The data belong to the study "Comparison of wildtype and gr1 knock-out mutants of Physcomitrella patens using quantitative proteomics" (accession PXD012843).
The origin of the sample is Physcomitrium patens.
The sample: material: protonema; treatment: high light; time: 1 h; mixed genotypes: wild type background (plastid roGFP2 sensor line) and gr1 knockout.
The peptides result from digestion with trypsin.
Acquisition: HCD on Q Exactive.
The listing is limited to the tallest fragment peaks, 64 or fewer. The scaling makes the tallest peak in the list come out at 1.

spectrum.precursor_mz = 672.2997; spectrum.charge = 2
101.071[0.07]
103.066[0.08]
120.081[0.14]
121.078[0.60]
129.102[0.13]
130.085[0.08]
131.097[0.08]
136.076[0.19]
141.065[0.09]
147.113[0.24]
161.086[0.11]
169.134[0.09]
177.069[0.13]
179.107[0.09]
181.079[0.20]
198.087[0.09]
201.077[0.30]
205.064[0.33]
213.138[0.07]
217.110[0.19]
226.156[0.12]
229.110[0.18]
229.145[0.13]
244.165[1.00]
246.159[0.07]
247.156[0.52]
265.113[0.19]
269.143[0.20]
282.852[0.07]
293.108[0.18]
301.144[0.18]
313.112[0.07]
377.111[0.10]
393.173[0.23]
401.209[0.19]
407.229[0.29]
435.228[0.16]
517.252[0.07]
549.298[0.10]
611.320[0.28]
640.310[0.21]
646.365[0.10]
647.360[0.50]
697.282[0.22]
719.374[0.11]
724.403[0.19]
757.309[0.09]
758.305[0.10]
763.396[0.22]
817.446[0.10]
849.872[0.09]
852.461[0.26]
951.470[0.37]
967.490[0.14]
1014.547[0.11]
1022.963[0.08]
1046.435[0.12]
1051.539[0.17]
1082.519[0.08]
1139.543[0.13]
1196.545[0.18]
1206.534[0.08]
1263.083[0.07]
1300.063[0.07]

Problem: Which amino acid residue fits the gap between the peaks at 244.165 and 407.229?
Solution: It works out to 163.064, which fits tyrosine (Y) (residue mass 163.063).

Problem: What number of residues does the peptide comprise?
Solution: Its length is 13 residues.

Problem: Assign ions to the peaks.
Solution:
- 147.113: y1 +K
- 244.165: y2 +P
- 407.229: y3 +Y
- 611.320: y5 +GF
- 724.403: y6 +L
- 852.461: y8 +GA
- 967.490: y9 +D
- 1082.519: y10 +D
- 1139.543: y11 +G
- 205.064: b2 +M[Oxidation]G
- 377.111: b4 +GD
- 129.102: y1-H2O
- 130.085: y1-NH3
- 226.156: y2-H2O
- 141.065: b2-CH4SO
- 198.087: b3-CH4SO
- 313.112: b4-CH4SO
- 177.069: a2
- 120.081: imm(F)
- 136.076: imm(Y)

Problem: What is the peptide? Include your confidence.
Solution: M[Oxidation]GGDDGALGFYPK
Match confidence: 99%
Not ruled out: n/a

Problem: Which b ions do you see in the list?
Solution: b2 and b4.

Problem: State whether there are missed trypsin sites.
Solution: Missed sites: 0.

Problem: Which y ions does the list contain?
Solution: y1, y2, y3, y5, y6, y8, y9, y10 and y11.